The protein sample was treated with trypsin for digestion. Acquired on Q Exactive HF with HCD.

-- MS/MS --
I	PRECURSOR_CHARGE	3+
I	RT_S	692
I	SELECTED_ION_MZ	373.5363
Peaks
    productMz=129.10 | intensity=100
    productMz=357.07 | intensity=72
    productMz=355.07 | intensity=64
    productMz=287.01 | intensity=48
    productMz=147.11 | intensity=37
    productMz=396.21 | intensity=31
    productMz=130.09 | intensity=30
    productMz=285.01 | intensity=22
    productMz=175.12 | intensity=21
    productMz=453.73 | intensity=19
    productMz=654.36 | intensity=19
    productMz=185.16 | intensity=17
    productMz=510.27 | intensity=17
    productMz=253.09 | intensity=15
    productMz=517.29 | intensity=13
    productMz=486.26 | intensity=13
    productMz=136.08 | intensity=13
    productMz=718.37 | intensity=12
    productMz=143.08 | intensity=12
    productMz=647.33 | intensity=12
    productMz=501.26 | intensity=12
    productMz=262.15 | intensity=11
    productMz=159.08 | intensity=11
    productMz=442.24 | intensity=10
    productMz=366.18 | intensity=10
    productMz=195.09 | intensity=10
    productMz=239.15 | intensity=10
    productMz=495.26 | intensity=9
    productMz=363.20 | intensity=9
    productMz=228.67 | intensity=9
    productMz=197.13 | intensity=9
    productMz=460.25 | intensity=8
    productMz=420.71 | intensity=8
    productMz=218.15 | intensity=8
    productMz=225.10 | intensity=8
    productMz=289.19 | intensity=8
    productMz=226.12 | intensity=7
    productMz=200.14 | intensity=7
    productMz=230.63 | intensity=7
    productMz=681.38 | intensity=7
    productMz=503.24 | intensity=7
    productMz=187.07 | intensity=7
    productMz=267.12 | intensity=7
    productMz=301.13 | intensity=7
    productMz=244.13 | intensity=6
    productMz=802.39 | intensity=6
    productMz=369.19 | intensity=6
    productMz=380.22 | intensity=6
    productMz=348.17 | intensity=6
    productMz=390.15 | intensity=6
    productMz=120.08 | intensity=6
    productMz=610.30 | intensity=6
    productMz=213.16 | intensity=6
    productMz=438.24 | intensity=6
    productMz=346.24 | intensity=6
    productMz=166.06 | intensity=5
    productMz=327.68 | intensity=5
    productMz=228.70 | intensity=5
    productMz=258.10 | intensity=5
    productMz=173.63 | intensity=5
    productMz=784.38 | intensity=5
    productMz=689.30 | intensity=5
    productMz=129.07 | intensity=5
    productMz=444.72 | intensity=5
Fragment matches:
y1-H2O 129.10
y1 147.11
y7++ 396.21
y1-NH3 130.09
y8++ 453.73
y6 654.36
a2 185.16
y9++ 510.27
y5 517.29
y9-H2O++ 501.26
int. LDH 366.18
y2 218.15
y3 289.19
y2-H2O 200.14
int. LDHH 503.24
int. DHH 390.15
b2 213.16
y6++ 327.68
y8-H2O++ 444.72
Match: VLDHHVEAAK
Chance of being right: 99%
Modifications: none | Calculated monoisotopic mass: 1117.5880 Da | Error: -0.8 ppm | Explained intensity: 39% | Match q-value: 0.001 | Measured neutral mass: 1117.587 Da | Order taken from the database: V6-E7